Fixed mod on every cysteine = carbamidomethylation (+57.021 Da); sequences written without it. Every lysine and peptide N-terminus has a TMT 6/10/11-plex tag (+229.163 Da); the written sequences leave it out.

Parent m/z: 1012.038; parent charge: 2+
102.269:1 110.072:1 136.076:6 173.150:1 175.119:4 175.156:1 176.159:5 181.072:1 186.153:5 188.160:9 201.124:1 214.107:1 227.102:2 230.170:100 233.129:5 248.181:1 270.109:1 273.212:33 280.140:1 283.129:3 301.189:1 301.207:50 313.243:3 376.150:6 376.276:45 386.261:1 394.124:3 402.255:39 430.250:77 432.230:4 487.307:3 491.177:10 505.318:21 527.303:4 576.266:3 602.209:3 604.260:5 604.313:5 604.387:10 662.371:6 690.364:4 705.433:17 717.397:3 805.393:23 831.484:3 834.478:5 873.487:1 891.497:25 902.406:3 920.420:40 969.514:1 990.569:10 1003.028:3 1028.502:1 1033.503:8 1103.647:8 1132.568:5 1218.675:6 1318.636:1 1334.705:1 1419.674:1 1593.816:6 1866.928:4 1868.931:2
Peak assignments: 376.276 [y1], 505.318 [y2], 604.387 [y3], 705.433 [y4], 834.478 [y5], 891.497 [y6], 990.569 [y7], 1103.647 [y8], 1218.675 [y9], 1593.816 [y12], 301.207 [b1], 430.250 [b2], 527.303 [b3], 690.364 [b4], 805.393 [b5], 920.420 [b6], 1033.503 [b7], 1132.568 [b8], 1318.636 [b10], 1419.674 [b11], 487.307 [y2-H2O], 873.487 [y6-H2O], 902.406 [b6-H2O], 273.212 [a1], 402.255 [a2], 662.371 [a4], 1003.028 [precursor-H2O^2], 201.124 [internal TV], 227.102 [internal EP], 376.150 [internal PYD], 394.124 [internal YDD], 491.177 [internal PYDD], 604.260 [internal PYDDI], 136.076 [imm(Y)], 230.170 [whole tag]
Candidate: AEPYDDIVGETVEK - 0.99
Modified residues: only the fixed ones; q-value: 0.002; Source protein: Microtubule-associated protein 4 (Map4, P27546); Protein positions: 31-44; Species: Mus musculus; Measured neutral mass: 2022.061 Da; Cleavage: one end was not made by the enzyme; Stretches of unproven order: none

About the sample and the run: Species sampled: Mus musculus. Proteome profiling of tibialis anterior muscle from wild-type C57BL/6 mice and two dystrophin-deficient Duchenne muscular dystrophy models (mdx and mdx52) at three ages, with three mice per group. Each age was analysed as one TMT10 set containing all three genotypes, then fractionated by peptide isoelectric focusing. Sample details: strain: C57BL/6 background; material: tibialis anterior muscle; health: mixed: healthy and Duchenne muscular dystrophy models; time: 16 weeks of age; multiplexed genotypes: wild type, mdx, mdx52 (3 mice each); fraction: IEF fraction 10. The peptides result from digestion with trypsin. Fragmentation: HCD; instrument: Q Exactive.